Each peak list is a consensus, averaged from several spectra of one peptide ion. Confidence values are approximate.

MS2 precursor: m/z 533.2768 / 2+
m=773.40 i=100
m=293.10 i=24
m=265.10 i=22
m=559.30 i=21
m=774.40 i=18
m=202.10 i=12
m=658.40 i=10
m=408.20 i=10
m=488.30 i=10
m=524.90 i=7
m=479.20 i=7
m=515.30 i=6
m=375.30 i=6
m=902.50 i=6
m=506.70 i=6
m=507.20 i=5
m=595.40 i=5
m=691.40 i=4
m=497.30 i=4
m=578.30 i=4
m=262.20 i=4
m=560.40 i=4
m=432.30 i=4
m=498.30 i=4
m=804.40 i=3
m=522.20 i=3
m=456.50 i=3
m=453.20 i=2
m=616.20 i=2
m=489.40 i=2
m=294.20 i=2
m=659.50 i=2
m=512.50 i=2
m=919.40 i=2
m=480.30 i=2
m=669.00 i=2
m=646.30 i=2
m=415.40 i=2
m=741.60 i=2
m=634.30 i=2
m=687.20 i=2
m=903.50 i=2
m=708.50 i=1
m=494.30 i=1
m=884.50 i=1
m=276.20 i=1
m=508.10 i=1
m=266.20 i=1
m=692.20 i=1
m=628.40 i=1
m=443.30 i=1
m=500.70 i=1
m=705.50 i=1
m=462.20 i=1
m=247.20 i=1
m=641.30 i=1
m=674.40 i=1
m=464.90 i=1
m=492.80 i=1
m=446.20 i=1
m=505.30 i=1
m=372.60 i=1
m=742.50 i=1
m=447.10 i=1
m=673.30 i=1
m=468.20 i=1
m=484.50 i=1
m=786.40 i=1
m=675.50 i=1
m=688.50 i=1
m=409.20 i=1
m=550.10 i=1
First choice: YEDVALLDK
Match probability: 99%
Close rivals: -
Mods: none
Share of listed intensity explained: 71%
Organism: Schizosaccharomyces pombe
Order taken from the database: D8-K9
Marked peaks:
* 262.20 = y2
* 265.10 = a2
* 293.10 = b2
* 375.30 = y3
* 408.20 = b3
* 409.20 = b3 M+1
* 479.20 = a4
* 488.30 = y4
* 489.40 = y4 M+1
* 507.20 = b4
* 508.10 = b4 M+1
* 559.30 = y5
* 560.40 = y5 M+1
* 578.30 = b5
* 658.40 = y6
* 659.50 = y6 M+1
* 691.40 = b6
* 773.40 = y7
* 774.40 = y7 M+1
* 804.40 = b7
* 902.50 = y8
* 903.50 = y8 M+1

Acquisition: Taxon: Schizosaccharomyces pombe. The data were collected using CID fragmentation. Fragment m/z values are accurate only to about 0.5.